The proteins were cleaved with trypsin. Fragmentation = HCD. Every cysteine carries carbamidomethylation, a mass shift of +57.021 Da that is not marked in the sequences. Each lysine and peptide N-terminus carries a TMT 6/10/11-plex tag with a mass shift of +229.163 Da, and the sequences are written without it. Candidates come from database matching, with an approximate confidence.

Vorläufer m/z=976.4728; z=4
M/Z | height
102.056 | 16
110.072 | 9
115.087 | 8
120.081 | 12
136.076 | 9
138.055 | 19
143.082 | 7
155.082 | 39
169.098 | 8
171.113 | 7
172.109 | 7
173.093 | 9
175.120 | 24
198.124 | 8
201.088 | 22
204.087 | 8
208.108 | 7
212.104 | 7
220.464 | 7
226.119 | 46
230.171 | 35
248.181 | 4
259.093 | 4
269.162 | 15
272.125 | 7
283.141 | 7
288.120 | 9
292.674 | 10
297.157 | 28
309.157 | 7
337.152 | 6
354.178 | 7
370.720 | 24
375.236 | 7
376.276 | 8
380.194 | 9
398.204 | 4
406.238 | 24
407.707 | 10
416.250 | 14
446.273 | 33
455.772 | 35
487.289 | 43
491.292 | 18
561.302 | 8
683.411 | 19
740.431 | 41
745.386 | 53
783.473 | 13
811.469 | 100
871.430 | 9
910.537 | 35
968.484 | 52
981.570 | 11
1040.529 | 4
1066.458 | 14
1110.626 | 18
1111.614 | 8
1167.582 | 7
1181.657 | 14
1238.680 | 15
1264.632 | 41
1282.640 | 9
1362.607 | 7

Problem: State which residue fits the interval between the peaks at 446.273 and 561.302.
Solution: The spacing of 115.029 matches aspartate (D), whose residue mass is 115.027.

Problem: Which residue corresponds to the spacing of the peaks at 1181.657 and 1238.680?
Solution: The separation is 57.023, consistent with glycine (G) at residue mass 57.021.

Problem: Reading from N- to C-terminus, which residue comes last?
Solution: It is arginine (R).

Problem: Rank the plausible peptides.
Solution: WAPVGAVAEAGPGAATFSEAAAAEEPGAAPGS(ph)PSDATVR
Match confidence: 0.99

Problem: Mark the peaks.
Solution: 102.056 is immonium E | 115.087 is internal AA-CO | 120.081 is immonium F | 143.082 is internal AA | 155.082 is internal GP | 169.098 is internal AP | 171.113 is internal AV | 173.093 is internal AT | 175.120 is y1 | 201.088 is internal AE | 212.104 is internal GPG | 226.119 is internal AGP | 230.171 is cleaved tag | 259.093 is internal EE | 272.125 is internal AEA | 283.141 is internal AGPG | 288.120 is internal SEA | 297.157 is internal PGAA | 375.236 is y3 | 398.204 is internal PGAAT | 407.707 is y8-H3PO4^2+ | 416.250 is b1 | 446.273 is y4 | 487.289 is b2 | 561.302 is y5 | 683.411 is b4 | 740.431 is b5 | 745.386 is y7 | 783.473 is a6 | 811.469 is b6 | 871.430 is y9-H3PO4 | 910.537 is b7 | 968.484 is y10-H3PO4 | 981.570 is b8 | 1066.458 is y10 | 1110.626 is b9 | 1167.582 is y13-H3PO4 | 1181.657 is b10 | 1238.680 is b11 | 1264.632 is y14-H3PO4 | 1362.607 is y14

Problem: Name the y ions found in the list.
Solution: y1, y3, y4, y5, y7, y10 and y14.